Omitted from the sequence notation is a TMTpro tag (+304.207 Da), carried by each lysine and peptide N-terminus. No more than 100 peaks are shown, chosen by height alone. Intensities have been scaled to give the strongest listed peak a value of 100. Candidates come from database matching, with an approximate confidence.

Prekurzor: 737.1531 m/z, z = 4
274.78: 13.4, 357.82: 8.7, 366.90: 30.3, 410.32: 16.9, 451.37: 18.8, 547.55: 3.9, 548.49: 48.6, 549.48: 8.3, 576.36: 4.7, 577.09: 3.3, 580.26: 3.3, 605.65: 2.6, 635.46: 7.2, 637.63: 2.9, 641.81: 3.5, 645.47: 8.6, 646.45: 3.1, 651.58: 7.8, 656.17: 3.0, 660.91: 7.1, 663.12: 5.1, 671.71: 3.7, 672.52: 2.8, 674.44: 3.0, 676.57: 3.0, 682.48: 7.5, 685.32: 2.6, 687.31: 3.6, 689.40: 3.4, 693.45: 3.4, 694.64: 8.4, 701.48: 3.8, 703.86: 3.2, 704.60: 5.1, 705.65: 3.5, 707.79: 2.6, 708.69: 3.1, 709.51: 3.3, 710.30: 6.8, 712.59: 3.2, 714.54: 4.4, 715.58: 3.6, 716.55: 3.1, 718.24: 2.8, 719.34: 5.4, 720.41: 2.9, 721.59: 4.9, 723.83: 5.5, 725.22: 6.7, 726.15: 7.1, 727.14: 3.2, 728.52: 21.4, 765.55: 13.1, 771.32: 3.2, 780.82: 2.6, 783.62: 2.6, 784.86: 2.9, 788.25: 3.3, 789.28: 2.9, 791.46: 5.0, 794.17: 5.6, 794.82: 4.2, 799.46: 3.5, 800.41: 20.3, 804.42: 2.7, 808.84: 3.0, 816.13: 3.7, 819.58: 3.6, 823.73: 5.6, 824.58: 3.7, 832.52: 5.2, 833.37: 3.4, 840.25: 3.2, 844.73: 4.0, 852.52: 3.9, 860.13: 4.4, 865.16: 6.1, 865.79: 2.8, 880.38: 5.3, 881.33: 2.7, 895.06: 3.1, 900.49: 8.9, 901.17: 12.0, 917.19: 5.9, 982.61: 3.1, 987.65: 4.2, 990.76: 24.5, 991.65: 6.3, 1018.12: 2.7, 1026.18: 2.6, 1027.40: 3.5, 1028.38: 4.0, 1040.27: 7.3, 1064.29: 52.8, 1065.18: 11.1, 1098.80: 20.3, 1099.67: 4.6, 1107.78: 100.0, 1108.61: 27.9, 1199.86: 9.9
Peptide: ESALFSTELSVLHNFFSPSPK
Probability: 0.99
PTMs: only the fixed ones
Elemental formula: C124[13C]14H211N27[15N]4O39
Matched intensity: 45%
From protein: Negative elongation factor B (NELFB, Q8WX92)
Location: 173-193
Species: Homo sapiens
Residues the ladder does not order: E1-F5, S6-F15
Fragment matches:
y2++: 274.78
y4++: 366.90
y5++: 410.32
y1: 451.37
y2: 548.49
y2 iso1: 549.48
y3: 635.46
y5: 819.58
b5: 852.52
b15++: 990.76
b16++: 1064.29
b17-H2O++: 1098.80
b17++: 1107.78
b19++: 1199.86

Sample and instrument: The sample material stems from Homo sapiens. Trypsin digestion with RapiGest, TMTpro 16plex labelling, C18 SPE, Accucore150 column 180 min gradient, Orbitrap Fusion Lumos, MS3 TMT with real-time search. Sample details: strain: HEK293T; material: cultured cells; extract: AHA-labelled newly synthesized proteins, streptavidin enrichment. The proteins underwent trypsin digestion. The mass spectrometer used was Orbitrap Fusion Lumos, with CID as the fragmentation method. Low-resolution MS/MS; allow 0.5 m/z on fragment masses.